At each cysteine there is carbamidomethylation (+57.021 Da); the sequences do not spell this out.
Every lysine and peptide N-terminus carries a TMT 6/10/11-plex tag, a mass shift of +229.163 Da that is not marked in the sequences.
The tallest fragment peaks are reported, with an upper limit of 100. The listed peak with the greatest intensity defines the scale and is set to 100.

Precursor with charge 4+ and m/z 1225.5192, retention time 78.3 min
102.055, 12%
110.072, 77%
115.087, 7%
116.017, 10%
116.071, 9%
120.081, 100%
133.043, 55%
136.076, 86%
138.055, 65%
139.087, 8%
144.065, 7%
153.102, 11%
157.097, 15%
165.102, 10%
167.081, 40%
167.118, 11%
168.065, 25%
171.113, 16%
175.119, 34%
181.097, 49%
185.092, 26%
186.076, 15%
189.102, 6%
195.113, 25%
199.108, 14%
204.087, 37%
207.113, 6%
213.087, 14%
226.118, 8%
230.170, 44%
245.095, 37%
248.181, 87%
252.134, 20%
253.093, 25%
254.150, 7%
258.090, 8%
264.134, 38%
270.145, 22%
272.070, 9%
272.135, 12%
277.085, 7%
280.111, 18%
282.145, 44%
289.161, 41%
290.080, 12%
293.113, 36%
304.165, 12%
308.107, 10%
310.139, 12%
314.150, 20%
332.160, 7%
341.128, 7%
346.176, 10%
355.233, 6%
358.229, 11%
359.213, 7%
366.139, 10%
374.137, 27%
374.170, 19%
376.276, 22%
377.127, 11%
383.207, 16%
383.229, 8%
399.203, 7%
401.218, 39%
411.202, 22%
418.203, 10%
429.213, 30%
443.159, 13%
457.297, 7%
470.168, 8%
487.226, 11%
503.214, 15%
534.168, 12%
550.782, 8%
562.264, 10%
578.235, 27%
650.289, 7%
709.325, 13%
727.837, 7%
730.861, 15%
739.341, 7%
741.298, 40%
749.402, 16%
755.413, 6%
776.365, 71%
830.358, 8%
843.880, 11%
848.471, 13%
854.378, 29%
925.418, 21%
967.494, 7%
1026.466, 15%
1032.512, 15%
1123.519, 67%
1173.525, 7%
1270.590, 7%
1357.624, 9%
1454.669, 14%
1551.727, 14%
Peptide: QVYEVHDSDDWTIHDFECPM[Oxidation]ECFCPPSFPTALYCENR at M+2
Confidence: medium
Also possible: QVYEVHDSDDWTIHDFECP[Oxidation]MECFCPPSFPTALYCENR at M+2 [very low]
Same sequence; the site is what is uncertain.
Protein's organism: Homo sapiens
Observed mass: 4898.048 Da (M+2 peak)
Annotated peaks (best match): [(175.119, "y1"), (289.161, "y2"), (418.203, "y3"), (578.235, "y4"), (741.298, "y5"), (854.378, "y6"), (925.418, "y7"), (1026.466, "y8"), (1123.519, "y9"), (562.264, "y9^2"), (1270.590, "y10"), (1357.624, "y11"), (1454.669, "y12"), (727.837, "y12^2"), (1551.727, "y13"), (776.365, "y13^2"), (358.229, "b1"), (457.297, "b2"), (749.402, "b4"), (848.471, "b5"), (550.782, "b7^2"), (709.325, "b10^2"), (1173.525, "b17^2"), (272.135, "y2-NH3"), (843.880, "b12-H2O^2"), (252.134, "internal PTA-H2O"), (264.134, "internal PPS-H2O"), (270.145, "internal PTA"), (282.145, "internal PPS"), (314.150, "internal PSF-H2O"), (332.160, "internal PSF"), (346.176, "internal FPT"), (374.137, "internal PM[Oxidation]E"), (383.207, "internal WTI-H2O"), (383.229, "internal PTAL"), (401.218, "internal WTI"), (429.213, "internal PPSF"), (534.168, "internal ECPM[Oxidation]"), (102.055, "immonium E"), (110.072, "immonium H"), (120.081, "immonium F"), (133.043, "immonium C(cam)"), (136.076, "immonium Y"), (230.170, "tag ion")]

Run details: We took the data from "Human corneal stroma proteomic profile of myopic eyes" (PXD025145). The sample material stems from Homo sapiens. Protein digestion was performed with trypsin. For these measurements the instrument was Q Exactive and fragmentation was done by HCD.